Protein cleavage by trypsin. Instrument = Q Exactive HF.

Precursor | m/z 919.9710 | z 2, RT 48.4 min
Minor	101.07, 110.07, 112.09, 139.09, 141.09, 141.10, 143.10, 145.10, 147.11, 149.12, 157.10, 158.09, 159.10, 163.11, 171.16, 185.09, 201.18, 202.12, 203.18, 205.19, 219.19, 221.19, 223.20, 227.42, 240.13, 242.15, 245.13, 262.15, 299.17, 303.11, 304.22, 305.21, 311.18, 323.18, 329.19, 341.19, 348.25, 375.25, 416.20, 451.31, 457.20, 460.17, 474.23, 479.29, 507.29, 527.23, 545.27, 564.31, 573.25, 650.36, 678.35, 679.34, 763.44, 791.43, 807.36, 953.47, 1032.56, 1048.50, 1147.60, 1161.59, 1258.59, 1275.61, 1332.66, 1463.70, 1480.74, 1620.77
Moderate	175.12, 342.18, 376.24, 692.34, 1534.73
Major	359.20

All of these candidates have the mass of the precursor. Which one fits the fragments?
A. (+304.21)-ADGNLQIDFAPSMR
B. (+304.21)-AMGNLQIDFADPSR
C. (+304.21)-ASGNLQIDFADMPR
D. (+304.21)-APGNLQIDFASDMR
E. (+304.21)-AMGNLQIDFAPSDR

B.

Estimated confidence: 0.99
Assignments: 101.07 is immonium Q, 112.09 is immonium R-NH3, 157.10 is internal PS-CO, 158.09 is y1-NH3, 175.12 is y1, 185.09 is internal PS, 242.15 is internal LQ, 245.13 is y2-NH3, 262.15 is y2, 303.11 is internal MGN, 341.19 is y3-H2O, 342.18 is y3-NH3, 348.25 is a1, 359.20 is y3, 376.24 is b1, 416.20 is internal MGNL, 457.20 is y4-NH3, 474.23 is y4, 479.29 is a2, 507.29 is b2, 545.27 is y5, 564.31 is b3, 650.36 is a4, 678.35 is b4, 692.34 is y6, 763.44 is a5, 791.43 is b5, 807.36 is y7, 1048.50 is y9, 1147.60 is b8, 1161.59 is y10, 1258.59 is y11-NH3, 1275.61 is y11, 1332.66 is y12, 1463.70 is y13, 1480.74 is b11